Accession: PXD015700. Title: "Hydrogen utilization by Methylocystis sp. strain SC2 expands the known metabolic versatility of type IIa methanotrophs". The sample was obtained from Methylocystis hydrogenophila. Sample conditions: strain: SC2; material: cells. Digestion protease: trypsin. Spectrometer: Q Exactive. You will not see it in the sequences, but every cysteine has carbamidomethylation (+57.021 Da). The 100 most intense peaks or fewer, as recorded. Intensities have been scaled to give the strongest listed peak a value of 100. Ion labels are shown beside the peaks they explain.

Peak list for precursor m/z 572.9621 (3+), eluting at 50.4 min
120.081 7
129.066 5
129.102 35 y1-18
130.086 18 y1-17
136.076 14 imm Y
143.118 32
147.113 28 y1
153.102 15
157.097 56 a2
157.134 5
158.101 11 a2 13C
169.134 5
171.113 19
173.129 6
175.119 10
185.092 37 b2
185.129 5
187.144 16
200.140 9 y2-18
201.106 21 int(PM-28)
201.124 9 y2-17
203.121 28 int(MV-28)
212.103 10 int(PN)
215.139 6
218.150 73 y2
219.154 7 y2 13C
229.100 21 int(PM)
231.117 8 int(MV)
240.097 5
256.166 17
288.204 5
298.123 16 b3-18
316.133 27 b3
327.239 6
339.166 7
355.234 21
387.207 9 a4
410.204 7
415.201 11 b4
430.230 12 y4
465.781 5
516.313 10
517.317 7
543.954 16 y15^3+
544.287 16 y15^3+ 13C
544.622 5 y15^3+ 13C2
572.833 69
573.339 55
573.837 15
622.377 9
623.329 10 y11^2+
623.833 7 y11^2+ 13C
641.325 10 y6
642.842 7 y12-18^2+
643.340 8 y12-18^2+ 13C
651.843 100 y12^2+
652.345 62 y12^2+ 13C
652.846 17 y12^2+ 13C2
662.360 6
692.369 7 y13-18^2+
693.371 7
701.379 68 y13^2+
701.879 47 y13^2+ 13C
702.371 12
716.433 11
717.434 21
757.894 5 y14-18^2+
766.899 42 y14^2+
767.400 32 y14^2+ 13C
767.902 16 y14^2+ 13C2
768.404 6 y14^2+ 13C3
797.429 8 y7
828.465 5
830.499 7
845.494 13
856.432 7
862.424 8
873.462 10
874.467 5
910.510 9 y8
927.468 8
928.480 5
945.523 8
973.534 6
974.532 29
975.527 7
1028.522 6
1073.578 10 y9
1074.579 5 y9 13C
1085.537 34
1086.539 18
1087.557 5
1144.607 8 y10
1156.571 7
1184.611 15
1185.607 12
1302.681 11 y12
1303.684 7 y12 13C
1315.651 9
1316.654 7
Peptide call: SPMVGTAYLRPNPDAK (confident)
Modified residues: none; Formula: C75H121N21O23S; Mass error: -1.2 ppm; Bonds covered: 13 of 15